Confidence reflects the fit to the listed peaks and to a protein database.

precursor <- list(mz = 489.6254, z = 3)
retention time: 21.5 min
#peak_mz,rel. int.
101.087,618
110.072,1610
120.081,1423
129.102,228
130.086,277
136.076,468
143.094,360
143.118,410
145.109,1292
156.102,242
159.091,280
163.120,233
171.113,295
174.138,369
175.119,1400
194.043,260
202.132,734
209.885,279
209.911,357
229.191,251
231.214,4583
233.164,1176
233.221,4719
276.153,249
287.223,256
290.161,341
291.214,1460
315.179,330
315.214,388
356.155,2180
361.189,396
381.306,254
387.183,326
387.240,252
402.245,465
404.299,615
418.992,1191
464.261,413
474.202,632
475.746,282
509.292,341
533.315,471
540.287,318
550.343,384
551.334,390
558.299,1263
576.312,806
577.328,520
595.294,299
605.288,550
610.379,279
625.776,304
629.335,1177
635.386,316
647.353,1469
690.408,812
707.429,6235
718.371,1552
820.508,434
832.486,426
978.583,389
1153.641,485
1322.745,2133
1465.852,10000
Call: (itraq4)-GISSSALPYK(itraq4)R
Assignment confidence: near certain
Modified residues: an iTRAQ 4-plex tag on the N-terminus and an iTRAQ 4-plex tag on K10
Chemical formula: C60[13C]6H111N17[15N]2O18
Calculated monoisotopic mass: 1465.8496 Da
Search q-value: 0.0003
Measured neutral mass: 1465.854 Da
Residues the ladder does not order: Y9-K10
Assignments:
y(1): 175.119
y(3): 610.379
y(4): 707.429
y(5): 820.508
y(7): 978.583
y(8)++: 533.315
b(1): 202.132
b(2): 315.214
b(3): 402.245
b(5): 576.312
b(6): 647.353
y(4)-NH3: 690.408
b(5)-H2O: 558.299
b(6)-H2O: 629.335
a(1): 174.138
a(2): 287.223
imm(Y): 136.076
cleaved tag: 145.109

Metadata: Species listed for the study: Triticum aestivum and Triticum turgidum subsp. durum. Experimental condition: material: wholemeal flour (grain); extract: total extractable protein (50% 1-propanol, Tris-HCl, DTT), tryptic peptides; itraq mix: control cultivar (114, 116) and ATI-silenced line (115, 117). Proteolytic enzyme: trypsin. The mass spectrometer used for acquisition was Q Exactive HF.